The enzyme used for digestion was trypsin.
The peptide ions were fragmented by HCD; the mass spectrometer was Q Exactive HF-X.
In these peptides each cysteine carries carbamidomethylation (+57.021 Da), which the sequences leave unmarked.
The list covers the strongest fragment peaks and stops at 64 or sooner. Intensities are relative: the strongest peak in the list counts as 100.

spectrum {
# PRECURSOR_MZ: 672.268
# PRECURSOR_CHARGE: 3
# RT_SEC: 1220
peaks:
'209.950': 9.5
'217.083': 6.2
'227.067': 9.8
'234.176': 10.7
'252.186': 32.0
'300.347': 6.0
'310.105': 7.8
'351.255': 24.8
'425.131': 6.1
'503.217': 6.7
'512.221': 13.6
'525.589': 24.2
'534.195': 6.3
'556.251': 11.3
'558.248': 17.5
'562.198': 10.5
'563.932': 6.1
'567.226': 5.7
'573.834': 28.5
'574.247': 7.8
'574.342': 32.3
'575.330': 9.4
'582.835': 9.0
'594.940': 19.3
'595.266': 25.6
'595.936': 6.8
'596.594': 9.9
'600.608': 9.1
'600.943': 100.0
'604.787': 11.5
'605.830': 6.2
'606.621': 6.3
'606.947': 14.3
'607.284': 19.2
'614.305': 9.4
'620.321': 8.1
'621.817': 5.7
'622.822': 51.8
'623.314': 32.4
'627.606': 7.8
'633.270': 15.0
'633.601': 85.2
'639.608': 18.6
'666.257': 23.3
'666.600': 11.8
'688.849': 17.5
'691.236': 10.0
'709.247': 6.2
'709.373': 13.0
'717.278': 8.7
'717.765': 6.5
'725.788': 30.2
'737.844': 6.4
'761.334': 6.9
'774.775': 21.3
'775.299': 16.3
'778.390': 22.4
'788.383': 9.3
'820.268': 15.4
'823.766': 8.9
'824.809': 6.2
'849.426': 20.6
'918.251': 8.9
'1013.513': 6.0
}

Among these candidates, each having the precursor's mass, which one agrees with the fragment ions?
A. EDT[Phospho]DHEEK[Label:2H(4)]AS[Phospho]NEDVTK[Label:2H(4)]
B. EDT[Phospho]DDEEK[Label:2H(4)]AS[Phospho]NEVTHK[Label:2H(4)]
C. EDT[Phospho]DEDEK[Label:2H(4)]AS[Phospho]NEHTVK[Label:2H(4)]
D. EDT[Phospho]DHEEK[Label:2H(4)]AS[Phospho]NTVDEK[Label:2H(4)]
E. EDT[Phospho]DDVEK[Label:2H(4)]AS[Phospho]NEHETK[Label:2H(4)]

A, sequence EDT[Phospho]DHEEK[Label:2H(4)]AS[Phospho]NEDVTK[Label:2H(4)].

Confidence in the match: 0.99
Fragment matches: a2 217.083; b2-H2O 227.067; y2-H2O 234.176; y2 252.186; y3 351.255; y10++ 604.787; y11-H3PO4++ 620.321; parent-H3PO4+++ 639.608; parent-H2O+++ 666.257; y12-H3PO4++ 688.849; b6-H3PO4 709.247; y6 709.373; y12++ 737.844; y7-H3PO4 778.390; b13-H2O++ 823.766; y8-H3PO4 849.426; b7-H2O 918.251